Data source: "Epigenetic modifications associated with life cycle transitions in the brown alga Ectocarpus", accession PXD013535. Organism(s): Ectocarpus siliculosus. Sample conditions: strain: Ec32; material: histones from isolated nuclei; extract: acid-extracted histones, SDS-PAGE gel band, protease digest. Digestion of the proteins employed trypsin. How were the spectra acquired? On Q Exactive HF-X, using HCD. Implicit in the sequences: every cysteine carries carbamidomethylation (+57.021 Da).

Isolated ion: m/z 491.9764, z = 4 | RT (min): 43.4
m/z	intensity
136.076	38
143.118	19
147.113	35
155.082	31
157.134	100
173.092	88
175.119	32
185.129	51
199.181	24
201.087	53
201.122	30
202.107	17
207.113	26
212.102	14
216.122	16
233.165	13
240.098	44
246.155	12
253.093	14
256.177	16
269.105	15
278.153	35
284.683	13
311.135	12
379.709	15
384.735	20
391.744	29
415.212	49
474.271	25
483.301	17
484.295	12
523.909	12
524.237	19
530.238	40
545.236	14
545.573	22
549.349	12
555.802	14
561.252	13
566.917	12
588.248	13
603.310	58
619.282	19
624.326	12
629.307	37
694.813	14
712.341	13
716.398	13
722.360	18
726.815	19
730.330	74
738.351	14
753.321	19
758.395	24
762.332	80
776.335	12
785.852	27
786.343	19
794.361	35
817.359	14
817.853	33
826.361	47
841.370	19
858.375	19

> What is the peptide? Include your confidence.
  LAEQAERFDEM(ox)VDHMK	near certain

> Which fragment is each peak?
{"157.134": "a2", "762.332": "y12(2+)", "730.330": "y12-CH4SO(2+)", "185.129": "b2", "415.212": "y3", "826.361": "y13(2+)", "530.238": "y4", "629.307": "y5", "794.361": "y13-CH4SO(2+)", "278.153": "y2", "147.113": "y1", "817.853": "y13-NH3(2+)", "726.815": "y11(2+)", "817.359": "y13-H2O(2+)", "694.813": "y11-CH4SO(2+)", "712.341": "y6-CH4SO", "776.335": "y6"}